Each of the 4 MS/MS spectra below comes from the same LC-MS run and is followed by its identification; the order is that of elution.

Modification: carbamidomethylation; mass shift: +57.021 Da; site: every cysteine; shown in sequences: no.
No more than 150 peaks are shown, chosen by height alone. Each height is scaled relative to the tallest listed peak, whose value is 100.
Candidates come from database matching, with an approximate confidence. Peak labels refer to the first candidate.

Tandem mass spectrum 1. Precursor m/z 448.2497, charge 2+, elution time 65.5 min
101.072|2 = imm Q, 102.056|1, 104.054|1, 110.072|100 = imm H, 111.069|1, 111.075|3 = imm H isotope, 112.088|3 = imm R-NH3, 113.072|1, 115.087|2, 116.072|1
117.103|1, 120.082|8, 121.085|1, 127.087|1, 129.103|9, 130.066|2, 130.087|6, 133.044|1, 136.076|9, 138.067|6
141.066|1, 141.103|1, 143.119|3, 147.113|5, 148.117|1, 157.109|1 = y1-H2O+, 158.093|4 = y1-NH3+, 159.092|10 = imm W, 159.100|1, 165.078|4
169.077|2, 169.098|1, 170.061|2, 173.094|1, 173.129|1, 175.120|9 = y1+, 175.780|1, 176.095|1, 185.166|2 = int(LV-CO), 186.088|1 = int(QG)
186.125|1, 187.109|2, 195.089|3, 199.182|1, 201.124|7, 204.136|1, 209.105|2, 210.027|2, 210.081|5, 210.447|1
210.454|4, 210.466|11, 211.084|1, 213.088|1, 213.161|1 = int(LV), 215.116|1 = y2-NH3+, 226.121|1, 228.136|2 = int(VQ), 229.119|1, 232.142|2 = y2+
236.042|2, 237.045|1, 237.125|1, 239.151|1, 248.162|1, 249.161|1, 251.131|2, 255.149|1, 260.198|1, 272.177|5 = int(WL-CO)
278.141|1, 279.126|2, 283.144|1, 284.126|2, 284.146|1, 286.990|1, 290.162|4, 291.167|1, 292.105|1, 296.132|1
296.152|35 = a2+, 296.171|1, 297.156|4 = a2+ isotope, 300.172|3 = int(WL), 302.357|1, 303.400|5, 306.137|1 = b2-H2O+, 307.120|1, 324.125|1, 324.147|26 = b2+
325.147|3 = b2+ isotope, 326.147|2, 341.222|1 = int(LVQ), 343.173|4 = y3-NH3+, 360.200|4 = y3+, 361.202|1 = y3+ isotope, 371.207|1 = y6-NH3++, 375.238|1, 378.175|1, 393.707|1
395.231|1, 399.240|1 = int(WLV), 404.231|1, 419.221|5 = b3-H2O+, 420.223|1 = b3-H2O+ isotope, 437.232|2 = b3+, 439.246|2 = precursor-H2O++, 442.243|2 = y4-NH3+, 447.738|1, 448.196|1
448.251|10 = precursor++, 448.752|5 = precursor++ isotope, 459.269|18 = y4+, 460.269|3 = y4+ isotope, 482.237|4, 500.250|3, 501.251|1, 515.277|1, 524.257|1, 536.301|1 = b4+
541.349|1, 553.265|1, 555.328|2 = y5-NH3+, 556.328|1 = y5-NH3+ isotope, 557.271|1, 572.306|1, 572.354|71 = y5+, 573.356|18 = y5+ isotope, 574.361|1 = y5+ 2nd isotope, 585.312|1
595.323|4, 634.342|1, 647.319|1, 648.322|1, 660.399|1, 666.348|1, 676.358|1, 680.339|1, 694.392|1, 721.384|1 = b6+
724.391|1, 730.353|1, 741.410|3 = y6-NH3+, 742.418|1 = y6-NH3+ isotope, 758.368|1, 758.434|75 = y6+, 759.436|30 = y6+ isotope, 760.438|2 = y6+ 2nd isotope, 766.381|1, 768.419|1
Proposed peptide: HWLVQGR
Conf.: 99%
Modified residues: none
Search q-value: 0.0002

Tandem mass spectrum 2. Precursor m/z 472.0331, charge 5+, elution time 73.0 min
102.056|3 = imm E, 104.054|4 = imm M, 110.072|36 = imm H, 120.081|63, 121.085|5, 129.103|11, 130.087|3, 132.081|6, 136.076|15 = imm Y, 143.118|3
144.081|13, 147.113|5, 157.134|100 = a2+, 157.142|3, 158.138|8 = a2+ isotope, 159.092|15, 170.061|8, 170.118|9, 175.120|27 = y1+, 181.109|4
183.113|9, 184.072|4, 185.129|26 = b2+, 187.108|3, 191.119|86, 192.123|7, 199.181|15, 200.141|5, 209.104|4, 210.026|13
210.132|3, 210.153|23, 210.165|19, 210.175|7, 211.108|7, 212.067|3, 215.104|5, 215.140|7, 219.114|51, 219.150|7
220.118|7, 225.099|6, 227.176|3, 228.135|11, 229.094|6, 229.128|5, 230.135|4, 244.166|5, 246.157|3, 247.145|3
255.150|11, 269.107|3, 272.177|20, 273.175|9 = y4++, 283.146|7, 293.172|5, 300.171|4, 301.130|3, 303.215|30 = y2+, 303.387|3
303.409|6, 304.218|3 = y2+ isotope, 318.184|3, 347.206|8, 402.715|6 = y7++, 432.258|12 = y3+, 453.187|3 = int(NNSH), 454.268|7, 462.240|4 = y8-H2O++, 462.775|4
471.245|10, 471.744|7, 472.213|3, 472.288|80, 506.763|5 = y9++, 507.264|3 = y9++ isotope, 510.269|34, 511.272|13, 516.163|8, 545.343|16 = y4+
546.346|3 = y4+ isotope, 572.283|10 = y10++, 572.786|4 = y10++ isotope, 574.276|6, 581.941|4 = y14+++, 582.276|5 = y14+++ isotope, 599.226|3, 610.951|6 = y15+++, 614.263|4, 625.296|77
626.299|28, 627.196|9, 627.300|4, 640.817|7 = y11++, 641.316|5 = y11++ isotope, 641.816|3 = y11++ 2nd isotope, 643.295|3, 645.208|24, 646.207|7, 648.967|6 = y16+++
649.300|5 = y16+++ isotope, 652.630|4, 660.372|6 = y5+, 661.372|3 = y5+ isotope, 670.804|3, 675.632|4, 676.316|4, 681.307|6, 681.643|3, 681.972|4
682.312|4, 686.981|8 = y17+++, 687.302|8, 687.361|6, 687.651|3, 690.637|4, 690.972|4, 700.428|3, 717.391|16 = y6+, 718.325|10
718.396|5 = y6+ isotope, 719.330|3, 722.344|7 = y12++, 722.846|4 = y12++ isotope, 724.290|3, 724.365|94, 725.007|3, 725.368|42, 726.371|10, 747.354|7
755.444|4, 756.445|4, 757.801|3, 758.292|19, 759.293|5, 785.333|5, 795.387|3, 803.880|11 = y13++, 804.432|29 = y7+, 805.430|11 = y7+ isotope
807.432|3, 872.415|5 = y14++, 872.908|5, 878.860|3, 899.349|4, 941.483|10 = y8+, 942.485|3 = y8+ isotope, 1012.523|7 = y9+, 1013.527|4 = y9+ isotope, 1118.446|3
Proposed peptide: ALLNNSHYYHMAHSGDLEKR
Conf.: 99%
Modified residues: none
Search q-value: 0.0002
Probably mixed in: AFVDYTAR (2+, m/z 471.74): b2+ 219.114, y2+ 246.157, b3+ 318.184, y3+ 347.206, y4+ 510.269, y5+ 625.296, y6+ 724.365

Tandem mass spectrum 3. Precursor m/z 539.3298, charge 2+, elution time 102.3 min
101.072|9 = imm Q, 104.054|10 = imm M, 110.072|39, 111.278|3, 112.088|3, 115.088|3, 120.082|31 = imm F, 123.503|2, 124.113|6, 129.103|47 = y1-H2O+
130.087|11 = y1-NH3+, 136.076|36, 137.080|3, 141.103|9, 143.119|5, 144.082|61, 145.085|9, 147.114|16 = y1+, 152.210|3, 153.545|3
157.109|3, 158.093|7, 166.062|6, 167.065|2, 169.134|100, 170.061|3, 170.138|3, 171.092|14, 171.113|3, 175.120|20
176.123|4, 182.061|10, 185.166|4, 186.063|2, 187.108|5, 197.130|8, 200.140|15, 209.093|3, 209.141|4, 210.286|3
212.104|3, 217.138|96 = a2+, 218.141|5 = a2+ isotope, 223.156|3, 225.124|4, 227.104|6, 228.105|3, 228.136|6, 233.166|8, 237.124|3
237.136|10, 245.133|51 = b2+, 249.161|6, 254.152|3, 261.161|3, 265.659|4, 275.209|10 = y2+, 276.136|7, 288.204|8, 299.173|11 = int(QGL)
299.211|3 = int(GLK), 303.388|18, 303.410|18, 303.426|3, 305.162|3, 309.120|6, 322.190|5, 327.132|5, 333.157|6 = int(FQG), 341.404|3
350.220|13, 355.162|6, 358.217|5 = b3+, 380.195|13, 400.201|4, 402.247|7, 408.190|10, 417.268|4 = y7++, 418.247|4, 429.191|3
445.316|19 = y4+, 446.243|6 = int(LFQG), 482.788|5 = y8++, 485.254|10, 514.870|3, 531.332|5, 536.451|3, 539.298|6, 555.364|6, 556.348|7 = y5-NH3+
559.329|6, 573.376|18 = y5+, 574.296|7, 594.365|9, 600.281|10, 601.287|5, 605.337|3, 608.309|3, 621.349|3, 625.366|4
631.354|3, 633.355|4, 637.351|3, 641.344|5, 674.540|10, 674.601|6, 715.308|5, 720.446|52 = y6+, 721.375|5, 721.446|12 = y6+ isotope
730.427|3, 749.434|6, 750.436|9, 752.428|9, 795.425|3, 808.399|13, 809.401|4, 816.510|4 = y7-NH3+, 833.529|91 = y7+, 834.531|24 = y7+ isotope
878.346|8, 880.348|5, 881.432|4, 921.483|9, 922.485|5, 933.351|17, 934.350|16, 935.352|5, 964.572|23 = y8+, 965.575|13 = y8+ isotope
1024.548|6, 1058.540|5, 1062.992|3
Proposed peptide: LMLFQGLKK
Conf.: 99%
Modified residues: none
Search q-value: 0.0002

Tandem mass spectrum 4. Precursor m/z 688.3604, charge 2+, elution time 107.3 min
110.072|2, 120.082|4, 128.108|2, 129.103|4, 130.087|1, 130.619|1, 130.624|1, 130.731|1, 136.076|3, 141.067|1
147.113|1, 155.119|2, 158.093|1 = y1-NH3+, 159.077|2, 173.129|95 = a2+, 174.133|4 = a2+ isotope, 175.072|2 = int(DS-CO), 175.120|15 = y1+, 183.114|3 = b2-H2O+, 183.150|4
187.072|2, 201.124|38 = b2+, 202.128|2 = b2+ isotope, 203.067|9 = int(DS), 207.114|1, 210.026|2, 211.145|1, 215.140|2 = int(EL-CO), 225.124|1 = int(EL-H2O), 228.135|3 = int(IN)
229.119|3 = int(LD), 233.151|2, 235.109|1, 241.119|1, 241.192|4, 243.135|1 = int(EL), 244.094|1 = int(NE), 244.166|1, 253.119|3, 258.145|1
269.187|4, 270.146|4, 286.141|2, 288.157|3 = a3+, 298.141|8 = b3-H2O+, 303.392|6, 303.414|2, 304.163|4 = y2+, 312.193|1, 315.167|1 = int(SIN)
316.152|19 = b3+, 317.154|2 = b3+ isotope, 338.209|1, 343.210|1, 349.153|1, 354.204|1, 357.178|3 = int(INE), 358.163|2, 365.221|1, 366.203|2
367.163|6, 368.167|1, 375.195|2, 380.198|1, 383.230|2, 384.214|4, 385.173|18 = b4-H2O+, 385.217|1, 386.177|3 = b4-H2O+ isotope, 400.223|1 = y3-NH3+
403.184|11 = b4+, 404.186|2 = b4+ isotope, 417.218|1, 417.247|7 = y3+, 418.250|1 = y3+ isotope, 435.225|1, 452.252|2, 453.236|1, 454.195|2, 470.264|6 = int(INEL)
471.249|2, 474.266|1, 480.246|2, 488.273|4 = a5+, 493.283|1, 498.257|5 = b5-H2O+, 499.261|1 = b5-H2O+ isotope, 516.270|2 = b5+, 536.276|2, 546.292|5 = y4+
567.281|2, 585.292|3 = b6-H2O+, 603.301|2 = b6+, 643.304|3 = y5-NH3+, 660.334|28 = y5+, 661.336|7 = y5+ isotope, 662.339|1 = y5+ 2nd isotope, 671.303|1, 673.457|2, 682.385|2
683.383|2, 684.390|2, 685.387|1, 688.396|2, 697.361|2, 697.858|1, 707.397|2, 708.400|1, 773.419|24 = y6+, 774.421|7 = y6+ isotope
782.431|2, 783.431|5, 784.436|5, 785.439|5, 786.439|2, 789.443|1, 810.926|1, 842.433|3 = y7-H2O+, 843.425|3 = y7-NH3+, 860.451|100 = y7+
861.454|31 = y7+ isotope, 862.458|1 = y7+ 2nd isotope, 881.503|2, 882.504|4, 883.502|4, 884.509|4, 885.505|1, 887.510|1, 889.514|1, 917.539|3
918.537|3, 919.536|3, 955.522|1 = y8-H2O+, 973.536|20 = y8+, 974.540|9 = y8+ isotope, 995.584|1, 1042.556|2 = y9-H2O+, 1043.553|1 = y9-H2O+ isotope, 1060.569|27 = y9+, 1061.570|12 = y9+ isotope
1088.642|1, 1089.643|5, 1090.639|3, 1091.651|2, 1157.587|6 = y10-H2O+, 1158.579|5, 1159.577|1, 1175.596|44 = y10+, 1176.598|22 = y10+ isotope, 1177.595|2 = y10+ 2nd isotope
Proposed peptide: SLDSLSINELER
Conf.: 99%
Modified residues: none
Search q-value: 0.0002

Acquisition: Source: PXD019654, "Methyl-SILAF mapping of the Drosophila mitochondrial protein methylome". Organism of origin: Drosophila melanogaster. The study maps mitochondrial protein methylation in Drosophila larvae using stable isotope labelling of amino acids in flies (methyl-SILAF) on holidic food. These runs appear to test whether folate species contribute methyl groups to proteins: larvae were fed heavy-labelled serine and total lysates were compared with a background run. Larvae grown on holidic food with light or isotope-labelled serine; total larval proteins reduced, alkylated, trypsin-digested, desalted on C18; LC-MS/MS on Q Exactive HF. enzyme=trypsin. MS2 fragmentation method: HCD.